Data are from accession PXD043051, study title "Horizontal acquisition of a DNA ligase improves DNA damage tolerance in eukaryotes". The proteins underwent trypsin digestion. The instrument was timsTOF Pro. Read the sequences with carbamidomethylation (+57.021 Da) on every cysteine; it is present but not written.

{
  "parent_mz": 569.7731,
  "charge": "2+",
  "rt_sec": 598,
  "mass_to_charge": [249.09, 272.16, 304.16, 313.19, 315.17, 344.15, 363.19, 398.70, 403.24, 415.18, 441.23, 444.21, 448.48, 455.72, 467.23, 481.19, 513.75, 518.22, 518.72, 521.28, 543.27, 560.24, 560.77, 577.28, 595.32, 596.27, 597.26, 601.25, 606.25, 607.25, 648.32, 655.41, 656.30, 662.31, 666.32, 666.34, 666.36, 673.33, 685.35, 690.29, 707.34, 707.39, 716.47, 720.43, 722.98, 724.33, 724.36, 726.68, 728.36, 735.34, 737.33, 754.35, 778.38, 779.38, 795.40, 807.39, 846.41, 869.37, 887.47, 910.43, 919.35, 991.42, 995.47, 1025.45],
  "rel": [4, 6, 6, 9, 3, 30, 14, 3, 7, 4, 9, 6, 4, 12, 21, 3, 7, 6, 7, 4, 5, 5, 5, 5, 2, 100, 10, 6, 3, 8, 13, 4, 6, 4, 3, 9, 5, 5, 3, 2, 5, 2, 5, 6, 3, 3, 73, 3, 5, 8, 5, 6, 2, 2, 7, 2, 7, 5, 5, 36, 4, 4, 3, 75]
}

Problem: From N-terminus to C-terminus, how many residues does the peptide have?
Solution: Length: 9 residues.

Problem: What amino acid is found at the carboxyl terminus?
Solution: The residue is arginine (R).

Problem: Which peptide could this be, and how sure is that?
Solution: LDDAKEYER
How sure: high
Lower-ranked matches: none

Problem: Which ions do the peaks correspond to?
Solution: 304.16 -> y2+; 344.15 -> b3+; 415.18 -> b4+; 444.21 -> int. DAKE; 455.72 -> y7++; 467.23 -> y3+; 543.27 -> b5+; 560.77 -> precursor-H2O++; 596.27 -> y4+; 707.34 -> y5-NH3+; 724.36 -> y5+; 778.38 -> y6-NH3+; 795.40 -> y6+; 910.43 -> y7+; 1025.45 -> y8+

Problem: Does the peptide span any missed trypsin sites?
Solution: After K5; 1 in total.

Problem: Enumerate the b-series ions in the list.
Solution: b3, b4 and b5.

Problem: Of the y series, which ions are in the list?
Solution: y2, y3, y4, y5, y6, y7 and y8.